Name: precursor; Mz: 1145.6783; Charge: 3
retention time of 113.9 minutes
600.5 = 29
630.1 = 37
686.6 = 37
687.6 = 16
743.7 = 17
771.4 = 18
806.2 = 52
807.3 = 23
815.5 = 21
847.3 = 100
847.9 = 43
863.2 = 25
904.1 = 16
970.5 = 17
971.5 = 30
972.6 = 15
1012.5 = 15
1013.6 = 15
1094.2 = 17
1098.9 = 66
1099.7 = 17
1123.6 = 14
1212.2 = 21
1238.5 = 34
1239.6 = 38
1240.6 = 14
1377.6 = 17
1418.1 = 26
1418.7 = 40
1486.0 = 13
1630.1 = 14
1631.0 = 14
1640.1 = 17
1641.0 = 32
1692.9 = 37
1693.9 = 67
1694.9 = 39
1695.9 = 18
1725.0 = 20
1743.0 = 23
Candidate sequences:
1. (+229.16)-K(+229.16)LQ(+0.98)GIMELLGSIPK(+229.16)PEPVTDVSAPAR - tentative
2. (+229.16)-K(+229.16)LQGIMELLGSIPK(+229.16)PEPVTDVSAPAR isolated at M+1 - doubtful
A deamidated peptide is hard to tell from a heavier isotope of the unmodified one.
What each peak is, assuming the first:
mz,ion
847.3,y14 2+
1098.9,b14 2+
1418.7,b20 2+
1692.9,y14
1238.5,y12
600.5,y6
1743.0,b12
1212.2,b16 2+
815.5,b11 2+
1725.0,b12-H2O
743.7,b9 2+
1012.5,y10
1630.1,b11
1123.6,y11-H2O
1486.0,b9

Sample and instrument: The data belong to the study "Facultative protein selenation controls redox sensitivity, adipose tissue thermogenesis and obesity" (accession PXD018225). The sample analysed here came from Mus musculus. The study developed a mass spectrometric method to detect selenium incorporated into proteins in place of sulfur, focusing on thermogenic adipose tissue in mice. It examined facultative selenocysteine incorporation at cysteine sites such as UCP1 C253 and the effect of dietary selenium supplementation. Peptides were produced with trypsin as the protease. Instrument: LTQ Orbitrap Velos; fragmentation: CID. Fragment m/z values are accurate only to about 0.5.